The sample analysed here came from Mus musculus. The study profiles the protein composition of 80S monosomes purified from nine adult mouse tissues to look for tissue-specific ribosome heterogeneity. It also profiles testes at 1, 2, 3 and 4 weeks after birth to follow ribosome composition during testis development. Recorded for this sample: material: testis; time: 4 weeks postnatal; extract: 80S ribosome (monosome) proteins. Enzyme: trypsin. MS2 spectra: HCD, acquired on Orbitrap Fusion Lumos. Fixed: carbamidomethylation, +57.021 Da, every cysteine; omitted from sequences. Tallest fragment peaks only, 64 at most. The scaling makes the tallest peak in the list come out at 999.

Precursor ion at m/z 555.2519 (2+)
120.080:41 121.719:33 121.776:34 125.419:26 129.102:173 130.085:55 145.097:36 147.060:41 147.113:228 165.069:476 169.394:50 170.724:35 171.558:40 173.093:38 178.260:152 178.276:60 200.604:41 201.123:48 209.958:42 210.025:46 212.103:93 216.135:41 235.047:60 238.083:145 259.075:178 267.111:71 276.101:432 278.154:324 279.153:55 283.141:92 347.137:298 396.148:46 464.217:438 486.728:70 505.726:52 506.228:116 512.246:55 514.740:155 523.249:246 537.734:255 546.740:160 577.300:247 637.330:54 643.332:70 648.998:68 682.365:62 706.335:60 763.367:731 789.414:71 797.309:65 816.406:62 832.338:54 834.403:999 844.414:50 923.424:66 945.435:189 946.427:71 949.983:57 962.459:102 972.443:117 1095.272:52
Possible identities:
  M(+15.99)QAGEIGEMK, 99%
Chemical formula: C44H76N12O17S2 | Theoretical neutral mass: 1108.4893 Da | Error: -0.0 ppm | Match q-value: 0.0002 | Taxon: Mus musculus | Measured neutral mass: 1108.489 Da
Marked peaks: y1 +K 147.113; y2 +M 278.154; y4 +GE 464.217; y5 +I 577.300; y6 +E 706.335; y7 +G 763.367; y8 +A 834.403; y9 +Q 962.459; b2 +M(+15.99)Q 276.101; b3 +A 347.137; y1-H2O 129.102; y1-NH3 130.085; y9-NH3 945.435; b2-CH4SO 212.103; b2-NH3 259.075; b3-CH4SO 283.141; parent-CH4SO++ 523.249; parent-NH3++ 546.740